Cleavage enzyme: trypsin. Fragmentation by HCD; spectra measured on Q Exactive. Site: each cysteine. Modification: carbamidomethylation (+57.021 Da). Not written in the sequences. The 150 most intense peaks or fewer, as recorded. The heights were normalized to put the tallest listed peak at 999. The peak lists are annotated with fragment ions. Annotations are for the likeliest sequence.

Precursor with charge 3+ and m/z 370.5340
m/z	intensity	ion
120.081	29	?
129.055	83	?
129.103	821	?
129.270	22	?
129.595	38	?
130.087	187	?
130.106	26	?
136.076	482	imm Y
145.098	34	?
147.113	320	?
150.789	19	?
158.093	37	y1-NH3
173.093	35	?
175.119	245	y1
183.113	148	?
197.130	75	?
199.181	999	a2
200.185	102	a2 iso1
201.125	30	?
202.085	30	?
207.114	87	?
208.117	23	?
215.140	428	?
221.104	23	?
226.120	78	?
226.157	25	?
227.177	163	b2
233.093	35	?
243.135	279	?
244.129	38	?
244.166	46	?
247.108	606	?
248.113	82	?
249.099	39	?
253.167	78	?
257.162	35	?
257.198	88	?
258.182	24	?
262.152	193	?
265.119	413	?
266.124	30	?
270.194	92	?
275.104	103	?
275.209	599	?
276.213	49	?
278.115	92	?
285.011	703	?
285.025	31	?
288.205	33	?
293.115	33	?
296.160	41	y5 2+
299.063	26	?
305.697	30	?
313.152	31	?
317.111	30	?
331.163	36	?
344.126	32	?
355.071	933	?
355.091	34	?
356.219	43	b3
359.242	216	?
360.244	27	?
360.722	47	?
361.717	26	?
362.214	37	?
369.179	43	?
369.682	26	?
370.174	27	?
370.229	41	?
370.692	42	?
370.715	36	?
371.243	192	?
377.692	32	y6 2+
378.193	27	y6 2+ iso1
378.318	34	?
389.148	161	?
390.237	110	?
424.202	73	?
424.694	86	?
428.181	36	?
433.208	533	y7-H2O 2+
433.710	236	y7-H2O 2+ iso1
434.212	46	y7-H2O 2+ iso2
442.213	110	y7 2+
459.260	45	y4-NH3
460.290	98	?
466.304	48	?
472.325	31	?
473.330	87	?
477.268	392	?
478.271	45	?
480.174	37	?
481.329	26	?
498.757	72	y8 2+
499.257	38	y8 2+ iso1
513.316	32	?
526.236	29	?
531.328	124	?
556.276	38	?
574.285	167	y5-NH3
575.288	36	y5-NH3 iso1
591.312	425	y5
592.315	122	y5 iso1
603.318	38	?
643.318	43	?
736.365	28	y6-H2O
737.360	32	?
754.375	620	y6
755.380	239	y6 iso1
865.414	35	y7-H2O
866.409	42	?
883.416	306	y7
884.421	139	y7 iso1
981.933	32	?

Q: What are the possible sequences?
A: LLEYDTVTR [firm, 98%]

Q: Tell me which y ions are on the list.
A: y1, y5, y6, y7 and y8.

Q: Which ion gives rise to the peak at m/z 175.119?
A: The peak at m/z 175.119 belongs to y1, i.e. the last residue (R), charge 1+.

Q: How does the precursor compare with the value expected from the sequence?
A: Since the calculated m/z is 370.5328, the error works out to +3.4 ppm.

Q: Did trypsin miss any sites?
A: None present.